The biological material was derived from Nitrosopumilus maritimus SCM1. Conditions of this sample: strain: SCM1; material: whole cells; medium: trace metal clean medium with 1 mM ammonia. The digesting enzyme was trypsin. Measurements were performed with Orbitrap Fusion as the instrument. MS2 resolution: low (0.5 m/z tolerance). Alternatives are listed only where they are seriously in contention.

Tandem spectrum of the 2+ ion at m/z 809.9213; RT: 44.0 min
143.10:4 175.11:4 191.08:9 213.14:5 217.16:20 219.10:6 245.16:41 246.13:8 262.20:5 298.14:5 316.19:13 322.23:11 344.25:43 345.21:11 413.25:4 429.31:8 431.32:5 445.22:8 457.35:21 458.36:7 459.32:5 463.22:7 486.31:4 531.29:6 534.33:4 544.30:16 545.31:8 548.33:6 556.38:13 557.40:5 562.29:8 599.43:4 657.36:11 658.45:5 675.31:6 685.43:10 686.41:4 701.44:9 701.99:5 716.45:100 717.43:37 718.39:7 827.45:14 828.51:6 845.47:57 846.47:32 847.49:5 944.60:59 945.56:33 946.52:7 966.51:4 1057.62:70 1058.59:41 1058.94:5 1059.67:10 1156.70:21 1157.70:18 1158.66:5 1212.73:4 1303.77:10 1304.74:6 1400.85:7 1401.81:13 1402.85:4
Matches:
1. SMPFVLVEPAPEFR - confident, 99%
Mods: none
Theoretical neutral mass: 1617.8225 Da
Precursor error: +3.4 ppm
Intensity explained: 66%
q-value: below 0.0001
Protein's organism: Nitrosopumilus maritimus
Neutral mass: 1617.828 Da
Order not fixed by the main ion series: S1-M2, P9-A10, P11-E12
Peaks accounted for: 175.11 is y1 | 191.08 is a2 | 219.10 is b2 | 298.14 is b3-18 | 316.19 is b3 | 322.23 is y2 | 445.22 is b4-18 | 463.22 is b4 | 531.29 is y4-17 | 534.33 is a5 | 544.30 is b5-18 | 548.33 is y4 | 562.29 is b5 | 657.36 is b6-18 | 658.45 is b6-18 isotope | 675.31 is b6 | 716.45 is y6 | 717.43 is y6 isotope | 827.45 is y7-18 | 845.47 is y7 | 846.47 is y7 isotope | 944.60 is y8 | 945.56 is y8 isotope | 1057.62 is y9 | 1058.59 is y9 isotope | 1156.70 is y10 | 1157.70 is y10 isotope | 1303.77 is y11 | 1304.74 is y11 isotope | 1400.85 is y12